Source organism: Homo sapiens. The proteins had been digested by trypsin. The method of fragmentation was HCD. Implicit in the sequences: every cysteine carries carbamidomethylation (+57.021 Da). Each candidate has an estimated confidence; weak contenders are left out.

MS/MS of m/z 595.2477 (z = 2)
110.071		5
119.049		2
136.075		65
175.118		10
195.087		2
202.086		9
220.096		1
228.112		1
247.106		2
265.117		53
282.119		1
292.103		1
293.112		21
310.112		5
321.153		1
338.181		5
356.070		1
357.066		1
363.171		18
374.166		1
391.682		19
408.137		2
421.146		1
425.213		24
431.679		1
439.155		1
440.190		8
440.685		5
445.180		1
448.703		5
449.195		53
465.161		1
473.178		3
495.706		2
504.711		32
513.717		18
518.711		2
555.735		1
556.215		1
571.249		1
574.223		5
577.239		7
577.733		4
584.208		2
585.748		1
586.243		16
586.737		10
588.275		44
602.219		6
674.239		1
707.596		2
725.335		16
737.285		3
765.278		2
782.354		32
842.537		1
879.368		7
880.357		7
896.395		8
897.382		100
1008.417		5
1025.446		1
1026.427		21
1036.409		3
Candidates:
1. YEN(deam)GHYSYR | 0.99
PTMs: deamidation on N3
Molecular formula: C53H68N14O18
Precursor error: -2.3 ppm
Source protein: Transcriptional enhancer factor TEF-3 (TEAD4, Q15561)
Residues: 352-360
Species: Homo sapiens
Observed mass: 1188.481 Da
Order taken from the database: none
Fragment matches:
110.071		5 imm H
119.049		2 ?
136.075		65 imm Y
175.118		10 y1
195.087		2 internal GH
202.086		9 ?
220.096		1 ?
228.112		1 ?
247.106		2 ?
265.117		53 a2
282.119		1 ?
292.103		1 ?
293.112		21 b2
310.112		5 internal N(deam)GH
321.153		1 y2-NH3
338.181		5 y2
356.070		1 ?
357.066		1 ?
363.171		18 y5²⁺
374.166		1 ?
391.682		19 y6²⁺
408.137		2 b3
421.146		1 ?
425.213		24 y3
431.679		1 ?
439.155		1 internal EN(deam)GH
440.190		8 y7-H2O²⁺
440.685		5 y7-NH3²⁺
445.180		1 internal GHYS
448.703		5 ?
449.195		53 y7²⁺
465.161		1 b4
473.178		3 internal N(deam)GHY
495.706		2 ?
504.711		32 y8-H2O²⁺
513.717		18 y8²⁺
518.711		2 ?
555.735		1 ?
556.215		1 ?
571.249		1 y4-NH3
574.223		5 a5
577.239		7 ?
577.733		4 ?
584.208		2 b5-H2O
585.748		1 ?
586.243		16 parent-H2O²⁺
586.737		10 parent-NH3²⁺
588.275		44 y4
602.219		6 b5
674.239		1 ?
707.596		2 ?
725.335		16 y5
737.285		3 a6
765.278		2 b6
782.354		32 y6
842.537		1 ?
879.368		7 y7-H2O
880.357		7 y7-NH3
896.395		8 ?
897.382		100 y7
1008.417		5 y8-H2O
1025.446		1 ?
1026.427		21 y8
1036.409		3 ?